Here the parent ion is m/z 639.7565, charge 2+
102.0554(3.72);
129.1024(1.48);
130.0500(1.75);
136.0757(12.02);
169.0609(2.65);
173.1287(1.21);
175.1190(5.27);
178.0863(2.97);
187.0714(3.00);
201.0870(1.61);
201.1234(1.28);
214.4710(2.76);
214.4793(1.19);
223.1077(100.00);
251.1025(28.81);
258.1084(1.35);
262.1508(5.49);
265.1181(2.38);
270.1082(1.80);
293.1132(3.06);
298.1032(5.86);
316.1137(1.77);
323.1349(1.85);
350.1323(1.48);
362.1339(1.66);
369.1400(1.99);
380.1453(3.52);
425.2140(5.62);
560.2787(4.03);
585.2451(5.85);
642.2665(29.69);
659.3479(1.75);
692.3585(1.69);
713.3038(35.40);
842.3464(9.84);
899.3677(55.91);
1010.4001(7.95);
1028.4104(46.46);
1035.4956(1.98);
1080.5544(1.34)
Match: SYEGEAGC[Carbamidomethyl]YSR
Reliability: 99%
PTMs: carbamidomethylation on C8
Chemical formula: C52H75N15O21S
Calculated monoisotopic mass: 1277.4983 Da
Explained intensity: 93%
Backbone bonds with an ion: 9 of 10
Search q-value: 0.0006
Specificity: one end was not made by the enzyme
Fragment annotation: [(102.0554, "imm E"), (136.0757, "imm Y"), (169.0609, "internal-EG-18"), (175.1190, "y1"), (187.0714, "internal-EG"), (201.0870, "internal-EA"), (223.1077, "a2"), (251.1025, "b2"), (258.1084, "internal-GEA"), (262.1508, "y2"), (265.1181, "internal-YE-28"), (293.1132, "internal-YE"), (298.1032, "internal-EGE-18"), (316.1137, "internal-EGE"), (350.1323, "internal-YEG"), (362.1339, "b3-18"), (380.1453, "b3"), (425.2140, "y3"), (585.2451, "y4"), (642.2665, "y5"), (713.3038, "y6"), (842.3464, "y7"), (899.3677, "y8"), (1010.4001, "y9-18"), (1028.4104, "y9")]

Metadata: Sample source (organism): Nicotiana benthamiana. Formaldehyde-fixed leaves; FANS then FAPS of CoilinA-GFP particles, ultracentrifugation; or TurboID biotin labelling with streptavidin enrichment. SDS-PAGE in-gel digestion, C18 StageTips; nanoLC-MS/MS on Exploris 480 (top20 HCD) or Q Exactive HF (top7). Conditions of this sample: material: leaf; extract: streptavidin-enriched biotinylated proteins; treatment: biotin labelling; method: Q Exactive HF, top7; pooled peak list. The digest was prepared with trypsin. The peak lists were processed by MaxQuant, which moves fragments of known charge to their 1+ m/z.